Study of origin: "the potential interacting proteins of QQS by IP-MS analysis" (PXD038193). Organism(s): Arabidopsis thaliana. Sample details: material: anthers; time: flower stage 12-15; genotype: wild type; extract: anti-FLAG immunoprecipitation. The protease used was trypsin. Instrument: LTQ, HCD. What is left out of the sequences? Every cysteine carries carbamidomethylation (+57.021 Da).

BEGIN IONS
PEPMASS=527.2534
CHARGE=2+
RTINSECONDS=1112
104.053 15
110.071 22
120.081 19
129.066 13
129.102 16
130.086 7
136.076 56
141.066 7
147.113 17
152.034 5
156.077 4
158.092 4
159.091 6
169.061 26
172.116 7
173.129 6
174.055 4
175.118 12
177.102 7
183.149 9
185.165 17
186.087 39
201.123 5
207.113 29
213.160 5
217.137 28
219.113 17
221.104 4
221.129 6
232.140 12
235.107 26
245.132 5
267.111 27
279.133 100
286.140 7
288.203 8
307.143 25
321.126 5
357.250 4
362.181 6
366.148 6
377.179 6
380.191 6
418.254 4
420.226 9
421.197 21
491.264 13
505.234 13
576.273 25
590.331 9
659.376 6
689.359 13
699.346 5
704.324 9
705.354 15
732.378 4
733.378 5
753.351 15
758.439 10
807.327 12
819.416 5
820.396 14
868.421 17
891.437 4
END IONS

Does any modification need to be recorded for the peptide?
No modifications to list.

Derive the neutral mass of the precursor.
In daltons, 1052.492, from (m/z − 1.00728) × 2.

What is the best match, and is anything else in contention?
{"GQYDVALCK": "confident"}

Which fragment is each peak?
136.076 (Y immonium); 186.087 (b2); 169.061 (b2-NH3); 307.143 (y2); 868.421 (y7); 147.113 (y1); 129.102 (y1-H2O); 705.354 (y6); 491.264 (y4); 590.331 (y5); 420.226 (y3); 130.086 (y1-NH3); 286.140 (DVA internal); 158.092 (a2)

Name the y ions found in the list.
y1, y2, y3, y4, y5, y6 and y7.